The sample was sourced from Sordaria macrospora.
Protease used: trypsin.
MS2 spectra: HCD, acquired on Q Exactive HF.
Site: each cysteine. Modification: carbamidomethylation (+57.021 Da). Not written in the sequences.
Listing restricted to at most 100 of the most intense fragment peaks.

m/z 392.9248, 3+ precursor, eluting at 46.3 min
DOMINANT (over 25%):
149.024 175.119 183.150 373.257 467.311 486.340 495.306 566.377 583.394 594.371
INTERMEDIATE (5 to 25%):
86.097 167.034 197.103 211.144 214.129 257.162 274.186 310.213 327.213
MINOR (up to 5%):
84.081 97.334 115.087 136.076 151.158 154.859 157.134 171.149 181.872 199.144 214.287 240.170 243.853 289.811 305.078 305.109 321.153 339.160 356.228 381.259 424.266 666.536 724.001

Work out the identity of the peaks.
86.097 = immonium L/I, 171.149 = int(VV-CO), 175.119 = y1, 183.150 = int(LP-CO), 197.103 = b2-NH3, 199.144 = int(VV), 211.144 = int(LP), 214.129 = b2, 257.162 = y2-NH3, 274.186 = y2, 310.213 = int(VPI), 327.213 = b3, 356.228 = y3-NH3, 373.257 = y3, 424.266 = b4, 467.311 = a5, 486.340 = y4, 495.306 = b5, 566.377 = a6, 583.394 = y5, 594.371 = b6

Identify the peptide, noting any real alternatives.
{"GRLPAVPIVVR": "high"}

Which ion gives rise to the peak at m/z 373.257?
At m/z 373.257: y3, corresponding to the last 3 residues (VVR), charge 1+.

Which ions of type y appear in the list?
y1, y2, y3, y4 and y5.

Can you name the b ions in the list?
b2, b3, b4, b5 and b6.